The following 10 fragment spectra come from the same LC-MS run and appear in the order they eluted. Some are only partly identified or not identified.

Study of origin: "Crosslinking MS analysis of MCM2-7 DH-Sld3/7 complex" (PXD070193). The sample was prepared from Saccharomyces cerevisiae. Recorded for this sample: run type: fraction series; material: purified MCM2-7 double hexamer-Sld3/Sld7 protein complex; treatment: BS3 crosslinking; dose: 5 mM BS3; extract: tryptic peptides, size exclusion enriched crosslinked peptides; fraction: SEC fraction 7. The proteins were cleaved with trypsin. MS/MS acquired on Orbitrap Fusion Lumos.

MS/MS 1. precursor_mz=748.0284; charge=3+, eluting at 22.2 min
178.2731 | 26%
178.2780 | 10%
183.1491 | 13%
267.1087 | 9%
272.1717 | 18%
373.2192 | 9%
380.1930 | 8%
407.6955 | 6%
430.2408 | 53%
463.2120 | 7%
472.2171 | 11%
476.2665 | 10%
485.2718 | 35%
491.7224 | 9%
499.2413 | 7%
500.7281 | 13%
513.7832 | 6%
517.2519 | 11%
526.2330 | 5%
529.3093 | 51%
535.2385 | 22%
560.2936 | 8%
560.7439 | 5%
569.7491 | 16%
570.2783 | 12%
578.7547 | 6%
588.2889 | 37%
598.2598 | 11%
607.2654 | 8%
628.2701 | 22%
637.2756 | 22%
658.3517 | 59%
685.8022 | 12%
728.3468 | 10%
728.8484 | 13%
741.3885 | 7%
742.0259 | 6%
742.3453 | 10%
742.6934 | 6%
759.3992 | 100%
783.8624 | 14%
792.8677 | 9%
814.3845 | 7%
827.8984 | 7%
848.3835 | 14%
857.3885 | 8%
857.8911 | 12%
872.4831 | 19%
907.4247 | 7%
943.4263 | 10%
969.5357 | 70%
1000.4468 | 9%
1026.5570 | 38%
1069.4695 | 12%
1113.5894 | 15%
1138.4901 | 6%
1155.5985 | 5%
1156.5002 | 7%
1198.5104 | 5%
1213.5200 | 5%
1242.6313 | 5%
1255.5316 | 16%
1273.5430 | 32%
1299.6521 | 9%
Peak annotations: none made
Peptide: no confident match

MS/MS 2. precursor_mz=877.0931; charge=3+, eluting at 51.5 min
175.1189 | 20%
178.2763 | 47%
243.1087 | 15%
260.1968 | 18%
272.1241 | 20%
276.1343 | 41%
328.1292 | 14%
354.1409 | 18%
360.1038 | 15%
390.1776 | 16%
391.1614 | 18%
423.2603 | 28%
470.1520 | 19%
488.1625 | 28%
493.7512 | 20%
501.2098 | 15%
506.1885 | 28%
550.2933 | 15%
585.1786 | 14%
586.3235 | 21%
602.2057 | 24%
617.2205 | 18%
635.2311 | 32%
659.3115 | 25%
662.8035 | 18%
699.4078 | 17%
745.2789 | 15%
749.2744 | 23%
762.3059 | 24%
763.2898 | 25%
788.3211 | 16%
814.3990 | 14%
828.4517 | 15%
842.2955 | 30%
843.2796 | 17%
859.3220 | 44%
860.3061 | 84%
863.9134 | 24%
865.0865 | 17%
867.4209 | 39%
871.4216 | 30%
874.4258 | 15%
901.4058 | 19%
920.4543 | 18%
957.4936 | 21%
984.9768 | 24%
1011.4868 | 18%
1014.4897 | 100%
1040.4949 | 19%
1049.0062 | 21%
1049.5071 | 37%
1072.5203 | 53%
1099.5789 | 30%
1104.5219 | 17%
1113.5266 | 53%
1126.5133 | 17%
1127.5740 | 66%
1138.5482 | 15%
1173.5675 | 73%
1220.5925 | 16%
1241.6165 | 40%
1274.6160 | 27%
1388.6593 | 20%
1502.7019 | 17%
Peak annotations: 260.20: y2+ | 423.26: y3+ | 586.32: y4+ | 699.41: y5+ | 828.45: y6+ | 957.49: y7+ | 1072.52: y8+ | 1173.57: y9+ | 1274.62: y10+ | 1388.66: y11+ | 1502.70: y12+ | 867.42: b7+ | 1014.49: b8+ | 1127.57: b9+ | 1241.62: b10+ | 1099.58: a9+ | 871.42: parent-NH3+++
Peptide: ILD[Dehydrated]EREEFINNTTDEELYYIK - very weak; ILDEREE[Dehydrated]FINNTTDEELYYIK - very weak; ILDE[Dehydrated]REEFINNTTDEELYYIK - very weak; ILDERE[Dehydrated]EFINNTTDEELYYIK - very weak

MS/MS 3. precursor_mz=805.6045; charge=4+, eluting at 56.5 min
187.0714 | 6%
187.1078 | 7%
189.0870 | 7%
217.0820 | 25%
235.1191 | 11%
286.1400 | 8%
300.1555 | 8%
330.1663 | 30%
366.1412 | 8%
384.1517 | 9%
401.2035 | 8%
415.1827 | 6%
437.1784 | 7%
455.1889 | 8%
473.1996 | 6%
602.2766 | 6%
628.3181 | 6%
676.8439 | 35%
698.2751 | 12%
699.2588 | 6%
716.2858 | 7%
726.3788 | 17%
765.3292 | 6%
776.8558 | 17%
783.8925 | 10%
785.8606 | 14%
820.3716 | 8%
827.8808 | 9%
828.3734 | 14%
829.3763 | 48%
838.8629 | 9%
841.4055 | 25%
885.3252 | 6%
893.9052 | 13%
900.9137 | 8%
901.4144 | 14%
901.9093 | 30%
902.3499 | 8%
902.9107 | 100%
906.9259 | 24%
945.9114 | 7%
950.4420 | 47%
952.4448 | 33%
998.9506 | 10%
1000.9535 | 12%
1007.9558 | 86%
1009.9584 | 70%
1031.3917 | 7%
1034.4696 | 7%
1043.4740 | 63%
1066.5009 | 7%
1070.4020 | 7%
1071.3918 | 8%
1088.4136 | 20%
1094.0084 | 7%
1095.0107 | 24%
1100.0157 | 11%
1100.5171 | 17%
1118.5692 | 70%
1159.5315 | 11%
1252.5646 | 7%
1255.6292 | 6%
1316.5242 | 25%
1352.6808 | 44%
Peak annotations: 785.86: y11++ | 829.38: y12++ | 902.91: y13++ | 602.28: y13+++ | 952.44: y14++ | 1009.96: y15++ | 1066.50: y16++ | 1095.01: y17++ | 1159.53: y18++ | 1252.56: y20++ | 187.07: b2+ | 473.20: b5+ | 716.29: b7+ | 902.35: b9+ | 1031.39: b10+ | 1088.41: b11+ | 1316.52: b13+ | 776.86: y11-H2O++ | 820.37: y12-H2O++ | 893.91: y13-H2O++ | 1000.95: y15-H2O++ | 384.15: b4-H2O+ | 455.19: b5-H2O+ | 698.28: b7-H2O+ | 699.26: b7-NH3+ | 885.33: b9-NH3+ | 1070.40: b11-H2O+ | 1071.39: b11-NH3+ | 286.14: internal GLD | 300.16: internal EGL | 415.18: internal EGLD
Peptide: EGNTANEGEEGLDVFSW[Dioxidation]TEEEEREFRK - very weak

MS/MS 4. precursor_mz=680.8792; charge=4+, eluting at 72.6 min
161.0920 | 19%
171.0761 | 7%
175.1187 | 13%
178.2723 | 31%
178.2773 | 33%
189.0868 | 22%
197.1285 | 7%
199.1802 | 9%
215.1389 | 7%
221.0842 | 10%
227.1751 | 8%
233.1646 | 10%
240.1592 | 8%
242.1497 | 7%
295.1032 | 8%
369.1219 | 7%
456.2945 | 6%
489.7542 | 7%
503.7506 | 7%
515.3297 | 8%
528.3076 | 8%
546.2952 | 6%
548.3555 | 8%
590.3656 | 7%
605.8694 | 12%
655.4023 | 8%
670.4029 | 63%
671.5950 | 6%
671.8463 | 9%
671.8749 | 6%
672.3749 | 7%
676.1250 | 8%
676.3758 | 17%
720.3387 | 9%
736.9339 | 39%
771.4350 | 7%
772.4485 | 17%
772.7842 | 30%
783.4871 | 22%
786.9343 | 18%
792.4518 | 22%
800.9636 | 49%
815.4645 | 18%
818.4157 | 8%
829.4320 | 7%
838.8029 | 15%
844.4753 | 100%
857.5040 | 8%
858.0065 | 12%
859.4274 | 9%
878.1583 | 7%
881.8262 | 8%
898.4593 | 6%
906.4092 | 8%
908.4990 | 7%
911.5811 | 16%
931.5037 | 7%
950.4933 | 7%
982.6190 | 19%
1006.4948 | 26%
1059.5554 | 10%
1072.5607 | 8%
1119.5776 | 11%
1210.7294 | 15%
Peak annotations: 175.12: y1+ | 670.40: y5+ | 783.49: y6+ | 911.58: y7+ | 456.29: y7++ | 982.62: y8+ | 548.36: y9++ | 1210.73: y10+ | 605.87: y10++ | 655.40: y11++ | 736.93: y12++ | 800.96: y13++ | 857.50: y14++ | 772.45: y19+++ | 815.46: y20+++ | 844.48: y21+++ | 878.16: y22+++ | 189.09: b2+ | 859.43: b8+ | 1006.49: b9+ | 503.75: b9++ | 1119.58: b10+ | 792.45: y13-NH3++ | 171.08: b2-H2O+ | 161.09: a2+ | 676.13: parent-H2O++++ | 676.38: parent-NH3++++ | 242.15: internal IQ | 772.78: y19+++ iso1 | 858.01: y14++ iso1
Peptide: STSELRGQFIQYVDLAKLPLWVR picked at isotope +1 - very strong

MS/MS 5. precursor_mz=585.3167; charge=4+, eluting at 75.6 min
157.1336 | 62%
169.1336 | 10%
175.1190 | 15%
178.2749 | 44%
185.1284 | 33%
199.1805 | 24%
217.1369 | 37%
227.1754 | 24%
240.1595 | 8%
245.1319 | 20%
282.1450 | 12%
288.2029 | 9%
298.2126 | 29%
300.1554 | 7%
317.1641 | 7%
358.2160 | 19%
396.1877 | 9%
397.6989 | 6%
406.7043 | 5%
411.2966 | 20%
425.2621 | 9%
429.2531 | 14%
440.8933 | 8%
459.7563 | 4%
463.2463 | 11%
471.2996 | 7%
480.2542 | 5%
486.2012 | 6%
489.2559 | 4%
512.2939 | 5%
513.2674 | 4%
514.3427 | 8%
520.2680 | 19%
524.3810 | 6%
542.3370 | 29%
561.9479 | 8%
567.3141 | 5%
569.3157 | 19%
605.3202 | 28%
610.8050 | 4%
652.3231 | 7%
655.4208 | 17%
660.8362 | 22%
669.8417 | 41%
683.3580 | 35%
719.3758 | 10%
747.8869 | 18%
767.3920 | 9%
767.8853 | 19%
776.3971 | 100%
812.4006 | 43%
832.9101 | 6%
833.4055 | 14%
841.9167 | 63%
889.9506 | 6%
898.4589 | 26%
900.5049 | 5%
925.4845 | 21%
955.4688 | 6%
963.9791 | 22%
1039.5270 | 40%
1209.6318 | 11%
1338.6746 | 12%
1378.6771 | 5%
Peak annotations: 175.12: y1+ | 288.20: y2+ | 425.26: y3+ | 512.29: y4+ | 569.32: y5+ | 683.36: y6+ | 812.40: y7+ | 406.70: y7++ | 925.48: y8+ | 463.25: y8++ | 1039.53: y9+ | 520.27: y9++ | 1209.63: y10+ | 605.32: y10++ | 1338.67: y11+ | 669.84: y11++ | 719.38: y12++ | 747.89: y13++ | 776.40: y14++ | 841.92: y15++ | 898.46: y16++ | 963.98: y17++ | 185.13: b2+ | 298.21: b3+ | 411.30: b4+ | 542.34: b5+ | 655.42: b6+ | 900.50: b9+ | 397.70: y7-H2O++ | 660.84: y11-H2O++ | 767.39: y14-H2O++ | 767.89: y14-NH3++ | 832.91: y15-H2O++ | 833.41: y15-NH3++ | 889.95: y16-NH3++ | 955.47: y17-NH3++ | 157.13: a2+ | 514.34: a5+ | 199.18: internal IL-CO | 217.14: internal LM-CO | 227.18: internal IL | 245.13: internal LM | 282.15: internal EK[Acetyl]-H2O | 300.16: internal EK[Acetyl] | 358.22: internal LLM | 471.30: internal ILLM | 489.26: internal LMLM | 513.27: internal VEK[Acetyl]N
Peptide: AILLMLMGGVEK[Acetyl]NLENGSHLR picked at isotope +1 - very strong

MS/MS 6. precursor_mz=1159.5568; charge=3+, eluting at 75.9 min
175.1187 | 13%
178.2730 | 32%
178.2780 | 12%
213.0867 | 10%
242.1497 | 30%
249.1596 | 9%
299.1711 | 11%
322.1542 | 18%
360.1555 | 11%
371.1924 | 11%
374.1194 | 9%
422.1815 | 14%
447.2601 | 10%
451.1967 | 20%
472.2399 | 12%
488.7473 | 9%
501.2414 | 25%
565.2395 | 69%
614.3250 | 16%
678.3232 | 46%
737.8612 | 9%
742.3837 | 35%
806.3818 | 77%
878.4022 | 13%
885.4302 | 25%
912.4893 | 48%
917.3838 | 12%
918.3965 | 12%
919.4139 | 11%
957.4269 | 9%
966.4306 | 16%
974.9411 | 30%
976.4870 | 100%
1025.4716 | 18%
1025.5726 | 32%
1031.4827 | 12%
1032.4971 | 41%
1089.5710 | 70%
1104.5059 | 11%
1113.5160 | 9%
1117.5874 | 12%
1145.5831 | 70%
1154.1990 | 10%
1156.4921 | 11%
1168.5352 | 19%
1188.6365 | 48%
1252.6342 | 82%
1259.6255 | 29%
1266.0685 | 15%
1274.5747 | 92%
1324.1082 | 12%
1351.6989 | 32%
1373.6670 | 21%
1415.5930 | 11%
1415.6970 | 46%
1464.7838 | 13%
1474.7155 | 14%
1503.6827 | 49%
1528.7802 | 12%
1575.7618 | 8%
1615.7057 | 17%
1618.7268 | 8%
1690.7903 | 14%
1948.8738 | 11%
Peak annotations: 175.12: y1+ | 322.15: y2+ | 451.20: y3+ | 565.24: y4+ | 678.32: y5+ | 806.38: y6+ | 976.49: y7+ | 488.75: y7++ | 1089.57: y8+ | 1252.63: y9+ | 1415.70: y10+ | 1528.78: y11+ | 885.43: b7+ | 1032.50: b8+ | 1145.58: b9+ | 1259.63: b10+ | 1373.67: b11+ | 1474.72: b12+ | 737.86: b12++ | 1575.76: b13+ | 1690.79: b14+ | 1948.87: b16+ | 974.94: b16++ | 1031.48: b17++ | 501.24: y4-CH4SO+ | 614.33: y5-CH4SO+ | 742.38: y6-CH4SO+ | 912.49: y7-CH4SO+ | 1025.57: y8-CH4SO+ | 1188.64: y9-CH4SO+ | 1351.70: y10-CH4SO+ | 1464.78: y11-CH4SO+ | 966.43: b16-NH3++ | 1104.51: b18-NH3++ | 1117.59: a9+ | 242.15: internal QL | 299.17: internal K[Acetyl]Q | 374.12: internal DEE | 447.26: internal YIK[Acetyl]
Peptide: ILDEREEFINNTTDEELYYIK[Acetyl]QLNEM[Oxidation]R - strong

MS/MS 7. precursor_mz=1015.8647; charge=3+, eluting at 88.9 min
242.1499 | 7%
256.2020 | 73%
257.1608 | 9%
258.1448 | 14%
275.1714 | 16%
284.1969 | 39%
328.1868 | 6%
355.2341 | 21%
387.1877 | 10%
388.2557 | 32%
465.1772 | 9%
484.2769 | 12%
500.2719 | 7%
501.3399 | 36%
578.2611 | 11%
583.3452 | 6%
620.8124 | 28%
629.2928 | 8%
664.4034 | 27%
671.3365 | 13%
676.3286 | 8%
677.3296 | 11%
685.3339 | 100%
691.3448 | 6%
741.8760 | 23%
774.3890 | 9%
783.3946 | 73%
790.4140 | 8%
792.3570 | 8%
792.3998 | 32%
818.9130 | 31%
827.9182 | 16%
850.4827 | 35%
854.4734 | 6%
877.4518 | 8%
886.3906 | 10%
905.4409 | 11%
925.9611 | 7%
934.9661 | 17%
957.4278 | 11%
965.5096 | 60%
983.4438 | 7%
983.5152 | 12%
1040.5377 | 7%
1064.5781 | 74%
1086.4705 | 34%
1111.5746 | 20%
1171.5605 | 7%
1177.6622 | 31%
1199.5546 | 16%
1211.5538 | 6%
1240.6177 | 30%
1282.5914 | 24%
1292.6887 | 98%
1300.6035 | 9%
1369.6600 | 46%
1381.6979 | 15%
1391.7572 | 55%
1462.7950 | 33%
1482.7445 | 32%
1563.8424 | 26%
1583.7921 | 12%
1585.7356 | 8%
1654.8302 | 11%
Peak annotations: 275.17: y2+ | 388.26: y3+ | 501.34: y4+ | 664.40: y5+ | 850.48: y6+ | 965.51: y7+ | 1064.58: y8+ | 1177.66: y9+ | 1292.69: y10+ | 1391.76: y11+ | 1462.80: y12+ | 1563.84: y13+ | 1381.70: y24++ | 284.20: b2+ | 355.23: b3+ | 484.28: b4+ | 583.35: b5+ | 854.47: b7+ | 983.52: b8+ | 1040.54: b9+ | 1111.57: b10+ | 1240.62: b11+ | 620.81: b11++ | 1369.66: b12+ | 685.33: b12++ | 1482.74: b13+ | 741.88: b13++ | 1583.79: b14+ | 792.40: b14++ | 1654.83: b15+ | 827.92: b15++ | 877.45: b16++ | 934.97: b17++ | 257.16: y2-H2O+ | 258.14: y2-NH3+ | 676.33: b12-H2O++ | 783.39: b14-H2O++ | 818.91: b15-H2O++ | 925.96: b17-H2O++ | 256.20: a2+ | 242.15: internal LQ | 328.19: internal VDI | 387.19: internal TAVD | 465.18: internal DWY | 578.26: internal DWYL
Peptide: K[Acetyl]IAEVDREGAEELTAVDIVDWYLLQK - strong; [Acetyl]-KIAEVDREGAEELTAVDIVDWYLLQK - very weak

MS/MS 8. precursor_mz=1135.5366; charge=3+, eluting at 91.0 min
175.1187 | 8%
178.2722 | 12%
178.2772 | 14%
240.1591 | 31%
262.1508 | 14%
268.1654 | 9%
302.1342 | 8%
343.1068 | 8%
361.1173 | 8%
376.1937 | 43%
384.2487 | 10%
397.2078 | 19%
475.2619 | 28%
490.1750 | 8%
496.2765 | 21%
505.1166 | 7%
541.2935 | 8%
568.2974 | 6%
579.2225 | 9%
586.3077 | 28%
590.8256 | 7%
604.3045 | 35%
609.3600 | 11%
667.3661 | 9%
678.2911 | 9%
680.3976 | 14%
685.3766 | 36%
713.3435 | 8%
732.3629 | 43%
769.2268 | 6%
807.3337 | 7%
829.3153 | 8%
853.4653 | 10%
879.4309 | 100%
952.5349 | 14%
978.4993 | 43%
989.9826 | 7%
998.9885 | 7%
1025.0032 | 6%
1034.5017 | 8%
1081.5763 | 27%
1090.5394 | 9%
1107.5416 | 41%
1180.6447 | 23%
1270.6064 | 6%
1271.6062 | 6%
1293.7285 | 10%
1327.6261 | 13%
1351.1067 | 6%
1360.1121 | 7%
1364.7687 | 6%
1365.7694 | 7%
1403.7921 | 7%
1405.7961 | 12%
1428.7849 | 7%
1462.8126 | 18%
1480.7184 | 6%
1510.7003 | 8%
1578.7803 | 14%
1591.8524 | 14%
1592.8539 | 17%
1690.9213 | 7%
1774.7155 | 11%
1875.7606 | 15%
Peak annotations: 175.12: y1+ | 262.15: y2+ | 376.19: y3+ | 475.26: y4+ | 604.30: y5+ | 732.36: y6+ | 879.43: y7+ | 978.50: y8+ | 1107.54: y9+ | 1270.61: y10+ | 1327.63: y11+ | 302.13: b3+ | 1360.11: y23-H2O++ | 268.17: internal PAV | 397.21: internal PAVE | 496.28: internal PAVEV | 609.36: internal PAVEVI | 1271.61: y10+ iso1
Peptide: VSDVK[Acetyl]PAVEVIAYTC[Carbamidomethyl]DQC[Carbamidomethyl]GYEVFQEVNSR - strong

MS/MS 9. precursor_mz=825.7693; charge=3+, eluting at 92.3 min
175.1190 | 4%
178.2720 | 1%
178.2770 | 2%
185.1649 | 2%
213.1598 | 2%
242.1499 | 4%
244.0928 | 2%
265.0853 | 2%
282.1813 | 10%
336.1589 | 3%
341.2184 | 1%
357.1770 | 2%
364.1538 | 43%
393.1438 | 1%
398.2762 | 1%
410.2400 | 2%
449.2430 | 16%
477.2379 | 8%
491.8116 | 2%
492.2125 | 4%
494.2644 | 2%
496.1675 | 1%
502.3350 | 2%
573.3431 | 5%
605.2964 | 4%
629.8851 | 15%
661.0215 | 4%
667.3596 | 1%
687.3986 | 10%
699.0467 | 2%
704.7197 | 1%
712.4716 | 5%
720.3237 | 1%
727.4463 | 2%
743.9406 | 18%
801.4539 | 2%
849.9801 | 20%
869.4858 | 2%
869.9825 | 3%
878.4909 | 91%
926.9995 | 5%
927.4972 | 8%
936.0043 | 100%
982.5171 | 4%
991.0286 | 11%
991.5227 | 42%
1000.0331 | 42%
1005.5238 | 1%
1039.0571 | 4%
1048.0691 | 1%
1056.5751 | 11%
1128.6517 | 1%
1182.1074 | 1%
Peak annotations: 175.12: y1+ | 502.34: y4+ | 712.47: y6+ | 491.81: y8++ | 573.34: y9++ | 629.89: y10++ | 687.40: y11++ | 743.94: y12++ | 801.45: y13++ | 849.98: y14++ | 878.49: y15++ | 936.00: y16++ | 1000.03: y17++ | 1056.58: y18++ | 704.72: y18+++ | 265.09: b2+ | 364.15: b3+ | 477.24: b4+ | 605.30: b5+ | 720.32: b6+ | 1128.65: y9-NH3+ | 869.49: y15-H2O++ | 869.98: y15-NH3++ | 927.00: y16-H2O++ | 927.50: y16-NH3++ | 991.03: y17-H2O++ | 991.52: y17-NH3++ | 1048.07: y18-NH3++ | 336.16: a3+ | 449.24: a4+ | 185.16: internal VL-CO | 213.16: internal VL | 242.15: internal LQ | 244.09: internal QD | 341.22: internal VLQ | 357.18: internal LQD | 492.21: internal C[Trioxidation]VLQ
Peptide: LC[Trioxidation]VLQDGPDLDLYRNPLTLLR - strong

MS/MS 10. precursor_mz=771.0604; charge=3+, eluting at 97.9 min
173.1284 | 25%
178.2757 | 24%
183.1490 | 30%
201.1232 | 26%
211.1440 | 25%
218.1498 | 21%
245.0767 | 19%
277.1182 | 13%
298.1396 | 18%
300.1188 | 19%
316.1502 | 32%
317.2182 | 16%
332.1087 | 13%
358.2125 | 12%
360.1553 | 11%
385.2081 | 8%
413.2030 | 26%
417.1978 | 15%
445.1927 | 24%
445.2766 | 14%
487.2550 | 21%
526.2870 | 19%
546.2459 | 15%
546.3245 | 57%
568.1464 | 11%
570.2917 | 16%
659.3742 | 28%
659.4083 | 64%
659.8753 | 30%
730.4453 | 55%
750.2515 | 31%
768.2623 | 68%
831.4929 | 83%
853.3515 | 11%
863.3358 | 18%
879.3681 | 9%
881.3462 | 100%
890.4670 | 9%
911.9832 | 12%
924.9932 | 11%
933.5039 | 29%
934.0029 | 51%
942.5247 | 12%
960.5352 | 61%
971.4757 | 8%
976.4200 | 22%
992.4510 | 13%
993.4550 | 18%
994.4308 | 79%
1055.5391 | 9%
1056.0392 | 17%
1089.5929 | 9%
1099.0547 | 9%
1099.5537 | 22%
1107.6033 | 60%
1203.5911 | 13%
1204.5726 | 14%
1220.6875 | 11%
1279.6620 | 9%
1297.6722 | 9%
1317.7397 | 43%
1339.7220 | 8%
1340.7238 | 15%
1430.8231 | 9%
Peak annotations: 218.15: y2+ | 317.22: y3+ | 445.28: y4+ | 546.32: y5+ | 659.41: y6+ | 730.45: y7+ | 831.49: y8+ | 960.54: y9+ | 1107.60: y10+ | 1220.69: y11+ | 1317.74: y12+ | 659.37: y12++ | 1430.82: y13+ | 1099.55: y20++ | 201.12: b2+ | 316.15: b3+ | 445.19: b4+ | 768.26: b7+ | 881.35: b8+ | 994.43: b9+ | 1204.57: b11+ | 942.52: y9-H2O+ | 1089.59: y10-H2O+ | 924.99: y17-H2O++ | 298.14: b3-H2O+ | 750.25: b7-H2O+ | 863.34: b8-H2O+ | 976.42: b9-H2O+ | 173.13: a2+ | 417.20: a4+ | 853.35: a8+ | 183.15: internal IP-CO | 211.14: internal IP | 245.08: internal DE | 277.12: internal FE | 332.11: internal SDE | 358.21: internal PLF | 487.26: internal PLFE | 659.88: y12++ iso1
Peptide: LSDEPSDIIPLFETAITQVAK + an aluminium ion in place of three protons (+23.958 Da) (site open) - strong